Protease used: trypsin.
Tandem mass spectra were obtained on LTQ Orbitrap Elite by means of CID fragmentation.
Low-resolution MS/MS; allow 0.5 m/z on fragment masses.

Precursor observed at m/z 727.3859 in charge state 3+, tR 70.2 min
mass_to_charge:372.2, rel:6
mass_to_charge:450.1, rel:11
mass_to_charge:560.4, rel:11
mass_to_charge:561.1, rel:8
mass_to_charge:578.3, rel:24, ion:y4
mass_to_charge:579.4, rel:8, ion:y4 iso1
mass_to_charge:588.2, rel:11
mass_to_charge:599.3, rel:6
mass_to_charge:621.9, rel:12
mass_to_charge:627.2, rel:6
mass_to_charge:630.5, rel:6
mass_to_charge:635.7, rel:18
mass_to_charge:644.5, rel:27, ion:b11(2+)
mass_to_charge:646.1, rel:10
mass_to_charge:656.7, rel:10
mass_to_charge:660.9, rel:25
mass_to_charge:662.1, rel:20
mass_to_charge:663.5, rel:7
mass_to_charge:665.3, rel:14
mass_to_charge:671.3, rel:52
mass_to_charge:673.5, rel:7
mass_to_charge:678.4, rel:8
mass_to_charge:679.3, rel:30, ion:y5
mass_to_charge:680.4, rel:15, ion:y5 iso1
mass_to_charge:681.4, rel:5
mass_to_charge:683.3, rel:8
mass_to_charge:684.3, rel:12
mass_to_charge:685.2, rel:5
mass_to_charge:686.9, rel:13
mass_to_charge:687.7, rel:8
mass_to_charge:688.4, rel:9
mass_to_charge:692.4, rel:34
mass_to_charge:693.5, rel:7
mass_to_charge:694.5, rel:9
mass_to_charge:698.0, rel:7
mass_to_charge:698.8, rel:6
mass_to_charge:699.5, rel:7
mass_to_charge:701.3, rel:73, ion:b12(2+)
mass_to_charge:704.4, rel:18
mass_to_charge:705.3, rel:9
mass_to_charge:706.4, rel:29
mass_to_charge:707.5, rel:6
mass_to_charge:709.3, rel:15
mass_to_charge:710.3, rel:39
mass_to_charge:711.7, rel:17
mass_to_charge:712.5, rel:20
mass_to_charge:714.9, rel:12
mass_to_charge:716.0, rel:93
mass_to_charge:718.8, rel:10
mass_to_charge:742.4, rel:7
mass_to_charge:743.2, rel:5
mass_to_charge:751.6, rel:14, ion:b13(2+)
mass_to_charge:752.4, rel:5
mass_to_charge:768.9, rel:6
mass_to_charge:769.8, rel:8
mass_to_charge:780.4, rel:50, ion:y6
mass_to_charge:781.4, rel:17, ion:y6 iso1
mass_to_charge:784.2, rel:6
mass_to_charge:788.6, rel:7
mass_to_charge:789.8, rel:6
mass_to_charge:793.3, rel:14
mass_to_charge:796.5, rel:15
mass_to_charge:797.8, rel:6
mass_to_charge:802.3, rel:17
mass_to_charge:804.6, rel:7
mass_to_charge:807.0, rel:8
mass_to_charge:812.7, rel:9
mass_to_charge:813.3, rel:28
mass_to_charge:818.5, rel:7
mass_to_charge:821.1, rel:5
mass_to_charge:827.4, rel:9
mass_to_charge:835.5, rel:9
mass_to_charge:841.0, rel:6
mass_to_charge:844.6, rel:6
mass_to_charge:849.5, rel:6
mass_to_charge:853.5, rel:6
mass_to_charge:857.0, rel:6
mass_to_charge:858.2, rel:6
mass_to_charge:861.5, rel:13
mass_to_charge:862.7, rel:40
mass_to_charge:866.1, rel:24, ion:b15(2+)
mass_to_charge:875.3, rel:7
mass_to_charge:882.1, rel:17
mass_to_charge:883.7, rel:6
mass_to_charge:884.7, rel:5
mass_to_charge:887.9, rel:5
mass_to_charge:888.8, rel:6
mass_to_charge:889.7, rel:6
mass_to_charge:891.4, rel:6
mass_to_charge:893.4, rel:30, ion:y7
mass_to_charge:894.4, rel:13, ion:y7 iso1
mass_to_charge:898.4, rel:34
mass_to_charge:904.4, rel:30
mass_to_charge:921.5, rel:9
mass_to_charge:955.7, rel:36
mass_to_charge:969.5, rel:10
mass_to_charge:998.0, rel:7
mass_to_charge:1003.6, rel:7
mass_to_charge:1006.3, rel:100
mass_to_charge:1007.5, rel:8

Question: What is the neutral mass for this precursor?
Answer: Neutral mass: 2179.136 Da; formula: (m/z − 1.00728) × 3.

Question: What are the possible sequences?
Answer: GTIKKQFLEELLTTQC[+57.0215]DR
Conf.: 0.99

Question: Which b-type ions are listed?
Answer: b11, b12, b13 and b15.

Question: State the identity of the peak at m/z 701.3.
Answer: Ion b12(2+) is the peak at m/z 701.3: the first 12 residues (GTIKKQFLEELL), charge 2+.

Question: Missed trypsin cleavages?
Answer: Yes, 2; the enzyme did not cut after K4 and K5.